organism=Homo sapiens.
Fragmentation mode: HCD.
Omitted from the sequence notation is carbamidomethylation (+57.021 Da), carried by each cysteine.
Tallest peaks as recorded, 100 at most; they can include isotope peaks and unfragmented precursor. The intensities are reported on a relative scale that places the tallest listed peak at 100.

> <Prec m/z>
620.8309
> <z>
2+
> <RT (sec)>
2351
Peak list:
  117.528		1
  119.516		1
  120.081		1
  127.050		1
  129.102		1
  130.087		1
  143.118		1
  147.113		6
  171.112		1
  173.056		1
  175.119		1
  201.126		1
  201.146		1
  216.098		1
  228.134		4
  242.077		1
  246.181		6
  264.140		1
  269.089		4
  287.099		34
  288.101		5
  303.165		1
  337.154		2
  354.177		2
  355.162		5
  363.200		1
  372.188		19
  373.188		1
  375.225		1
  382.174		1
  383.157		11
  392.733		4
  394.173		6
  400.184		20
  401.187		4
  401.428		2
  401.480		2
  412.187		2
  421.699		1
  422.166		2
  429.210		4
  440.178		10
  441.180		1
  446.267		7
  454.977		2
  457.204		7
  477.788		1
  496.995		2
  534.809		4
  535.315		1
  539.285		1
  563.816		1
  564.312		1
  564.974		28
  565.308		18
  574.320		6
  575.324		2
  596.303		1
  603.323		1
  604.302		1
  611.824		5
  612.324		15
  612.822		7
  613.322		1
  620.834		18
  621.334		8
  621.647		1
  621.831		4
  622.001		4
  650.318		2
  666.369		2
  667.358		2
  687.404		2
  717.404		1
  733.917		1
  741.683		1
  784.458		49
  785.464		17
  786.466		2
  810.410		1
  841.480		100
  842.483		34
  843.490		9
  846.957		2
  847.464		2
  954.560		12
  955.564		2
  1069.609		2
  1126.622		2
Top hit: N(+0.98)GNLGPIQAEVK (prob. 50%); or NGN(+0.98)LGPIQAEVK (prob. 45%)
From protein: BTB/POZ domain-containing protein KCTD3 (KCTD3, Q9Y597)
Residues: 687-698
Neutral mass: 1239.647 Da
Matched peaks under the best match:
129.102	y1-18
130.087	y1-17
143.118	LG-28 internal
147.113	y1
171.112	LG internal
173.056	b2
228.134	NL internal
246.181	y2
269.089	b3-18
287.099	b3
288.101	b3 isotope
372.188	a4
373.188	a4 isotope
375.225	y3
382.174	b4-18
383.157	b4-17
392.733	y7(2+)
400.184	b4
401.187	b4 isotope
429.210	a5
440.178	b5-17
441.180	b5-17 isotope
457.204	b5
477.788	y9(2+)
534.809	y10(2+)
535.315	y10(2+) isotope
539.285	PIQAE internal
574.320	y5
575.324	y5 isotope
611.824	prec-18(2+)
612.324	prec-17(2+)
612.822	prec-17(2+) isotope
613.322	prec-17(2+) 2nd isotope
620.834	prec(2+)
621.334	prec(2+) isotope
621.831	prec(2+) 2nd isotope
650.318	b7-17
687.404	y6
784.458	y7
785.464	y7 isotope
786.466	y7 2nd isotope
841.480	y8
842.483	y8 isotope
843.490	y8 2nd isotope
954.560	y9
955.564	y9 isotope